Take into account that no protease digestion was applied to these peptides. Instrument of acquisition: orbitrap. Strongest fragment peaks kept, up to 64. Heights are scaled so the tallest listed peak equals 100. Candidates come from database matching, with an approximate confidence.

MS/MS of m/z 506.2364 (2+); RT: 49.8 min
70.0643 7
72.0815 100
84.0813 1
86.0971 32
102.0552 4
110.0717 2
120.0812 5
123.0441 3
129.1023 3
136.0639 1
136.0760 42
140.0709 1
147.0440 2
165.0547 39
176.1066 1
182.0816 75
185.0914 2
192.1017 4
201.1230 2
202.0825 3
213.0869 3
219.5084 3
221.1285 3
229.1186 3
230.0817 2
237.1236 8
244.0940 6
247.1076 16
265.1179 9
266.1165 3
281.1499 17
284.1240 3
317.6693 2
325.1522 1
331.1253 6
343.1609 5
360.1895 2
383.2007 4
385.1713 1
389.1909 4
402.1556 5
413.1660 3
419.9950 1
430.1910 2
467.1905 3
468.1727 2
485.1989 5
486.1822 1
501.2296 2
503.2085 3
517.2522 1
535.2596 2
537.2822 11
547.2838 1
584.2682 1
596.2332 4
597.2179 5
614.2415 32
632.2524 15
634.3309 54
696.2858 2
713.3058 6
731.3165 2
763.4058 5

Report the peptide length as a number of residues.
Its length is 9 residues.

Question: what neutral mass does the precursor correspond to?
From (m/z − 1.00728) × 2 we get 1010.458 Da.

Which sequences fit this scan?
ETASNEVVY - 99%

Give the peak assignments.
y1 +Y at 182.0816; y2 +V at 281.1499; b5 at 503.2085; b6 +E at 632.2524; b7 +V at 731.3165; b2-18 at 213.0869; b3-18 at 284.1240; b5-18 at 485.1989; b5-17 at 486.1822; b6-18 at 614.2415; b7-18 at 713.3058; a1 at 102.0552; int. EV-28 at 201.1230; int. SN at 202.0825; int. EV at 229.1186; int. NE at 244.0940; int. NEV-18 at 325.1522; int. SNE at 331.1253; int. NEV at 343.1609; int. SNEV at 430.1910; V immonium at 72.0815; Y immonium at 136.0760

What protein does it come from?
Kinesin-like protein KIF2C (KIF2C, Q99661), residues 317 to 325.

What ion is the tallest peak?
Ion V immonium is the peak at m/z 72.0815: the immonium ion of valine.

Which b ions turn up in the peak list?
b5, b6 and b7.

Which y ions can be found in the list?
y1 and y2.